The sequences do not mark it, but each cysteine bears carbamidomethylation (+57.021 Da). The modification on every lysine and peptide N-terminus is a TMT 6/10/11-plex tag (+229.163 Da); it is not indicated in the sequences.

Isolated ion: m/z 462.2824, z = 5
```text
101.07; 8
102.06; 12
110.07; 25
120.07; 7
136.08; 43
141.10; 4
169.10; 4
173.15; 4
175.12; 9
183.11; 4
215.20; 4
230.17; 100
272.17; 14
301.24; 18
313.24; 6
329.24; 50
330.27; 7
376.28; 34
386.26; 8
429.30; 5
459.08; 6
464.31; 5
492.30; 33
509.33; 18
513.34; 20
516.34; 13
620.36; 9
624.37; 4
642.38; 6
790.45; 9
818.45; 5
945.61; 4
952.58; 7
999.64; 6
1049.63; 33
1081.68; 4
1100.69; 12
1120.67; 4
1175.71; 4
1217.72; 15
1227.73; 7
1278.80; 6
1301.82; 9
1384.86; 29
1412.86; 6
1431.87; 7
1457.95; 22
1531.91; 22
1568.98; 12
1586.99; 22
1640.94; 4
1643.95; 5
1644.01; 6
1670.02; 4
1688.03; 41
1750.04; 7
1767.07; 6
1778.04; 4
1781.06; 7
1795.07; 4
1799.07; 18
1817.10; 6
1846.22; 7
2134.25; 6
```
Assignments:
y1 +K	376.28
y2 +H	513.34
y3 +E	642.38
y4 +K	999.64
y5 +T	1100.69
y6 +K	1457.95
y7 +E	1586.99
y8 +T	1688.03
b1 +V	329.24
b2 +Y	492.30
b3 +Q	620.36
b9	1795.07
y3-H2O	624.37
y7-H2O	1568.98
y8-H2O	1670.02
y9-NH3	1799.07
b9-NH3	1778.04
a1	301.24
a2	464.31
a9	1767.07
internal-EKTK	945.61
imm. Q	101.07
imm. E	102.06
imm. H	110.07
imm. Y	136.08
tag ion	230.17
Peptide matches:
#1 VYQTEKTKEHK: 0.99
Modified residues: only the fixed ones; Calculated mass: 2306.3770 Da; Error: -0.6 ppm; Intensity explained: 61%; Protein: DnaJ homolog subfamily C member 7 (DNAJC7, Q99615); Residues the ladder does not order: none

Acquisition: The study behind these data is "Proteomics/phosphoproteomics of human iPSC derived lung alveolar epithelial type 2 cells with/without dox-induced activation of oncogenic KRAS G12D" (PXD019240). The sample originates from Homo sapiens. Digested with trypsin. Tandem mass spectra were obtained on Q Exactive HF-X. Charge deconvolution was applied to those fragments whose charge was readable.